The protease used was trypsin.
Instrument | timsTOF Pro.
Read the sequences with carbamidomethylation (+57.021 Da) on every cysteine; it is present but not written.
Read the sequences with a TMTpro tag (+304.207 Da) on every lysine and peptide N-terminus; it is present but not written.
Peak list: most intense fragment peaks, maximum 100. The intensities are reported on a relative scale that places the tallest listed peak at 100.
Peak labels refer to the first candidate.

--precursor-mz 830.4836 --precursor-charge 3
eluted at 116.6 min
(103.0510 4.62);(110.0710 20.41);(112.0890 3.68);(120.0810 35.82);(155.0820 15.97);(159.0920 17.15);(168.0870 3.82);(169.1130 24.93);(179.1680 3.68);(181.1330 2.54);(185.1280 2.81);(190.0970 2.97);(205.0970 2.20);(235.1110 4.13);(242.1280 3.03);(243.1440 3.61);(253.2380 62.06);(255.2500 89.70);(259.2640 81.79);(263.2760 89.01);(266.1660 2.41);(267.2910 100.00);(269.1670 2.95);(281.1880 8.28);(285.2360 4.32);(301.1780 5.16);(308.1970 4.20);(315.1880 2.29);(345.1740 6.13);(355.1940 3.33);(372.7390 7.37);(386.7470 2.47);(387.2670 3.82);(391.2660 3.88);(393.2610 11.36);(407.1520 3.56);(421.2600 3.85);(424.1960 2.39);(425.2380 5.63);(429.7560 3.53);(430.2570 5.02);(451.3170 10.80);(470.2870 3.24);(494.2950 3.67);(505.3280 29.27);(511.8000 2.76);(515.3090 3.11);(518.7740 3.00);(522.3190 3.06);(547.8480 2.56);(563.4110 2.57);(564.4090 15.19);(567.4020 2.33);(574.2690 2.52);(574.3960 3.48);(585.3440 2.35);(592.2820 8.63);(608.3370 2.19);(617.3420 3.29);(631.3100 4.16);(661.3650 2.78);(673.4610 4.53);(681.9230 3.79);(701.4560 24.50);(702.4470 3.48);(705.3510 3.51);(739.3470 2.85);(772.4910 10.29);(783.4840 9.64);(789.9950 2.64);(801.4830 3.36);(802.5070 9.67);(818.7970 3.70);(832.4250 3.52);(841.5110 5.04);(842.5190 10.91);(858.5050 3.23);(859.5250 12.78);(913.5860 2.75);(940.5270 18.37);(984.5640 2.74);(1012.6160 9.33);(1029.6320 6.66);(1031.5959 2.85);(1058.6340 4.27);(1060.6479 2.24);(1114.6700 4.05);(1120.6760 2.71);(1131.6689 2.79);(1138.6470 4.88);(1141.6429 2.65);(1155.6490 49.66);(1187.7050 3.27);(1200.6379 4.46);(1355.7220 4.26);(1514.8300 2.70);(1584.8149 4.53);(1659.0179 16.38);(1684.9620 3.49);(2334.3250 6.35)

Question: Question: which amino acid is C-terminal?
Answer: It is lysine (K).

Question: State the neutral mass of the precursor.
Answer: 2488.429 Da. Working: subtract the proton mass 1.00728 from the m/z, then multiply by 3.

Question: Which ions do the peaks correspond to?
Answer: 451.3170 is y1, 564.4090 is y2, 802.5070 is y4, 494.2950 is y6(2+), 1058.6340 is y7, 505.3280 is b2, 701.4560 is b4, 772.4910 is b5, 859.5250 is b6, 1029.6320 is b8, 1187.7050 is b10, 1138.6470 is y8-NH3, 1514.8300 is y12-NH3, 984.5640 is y17-NH3(2+), 841.5110 is b6-H2O, 574.3960 is a3, 673.4610 is a4, 110.0710 is imm. H, 120.0810 is imm. F

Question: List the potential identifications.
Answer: SIPVASVATGFPAGQTHLK
Est. probability: 99%
Competing matches: none in contention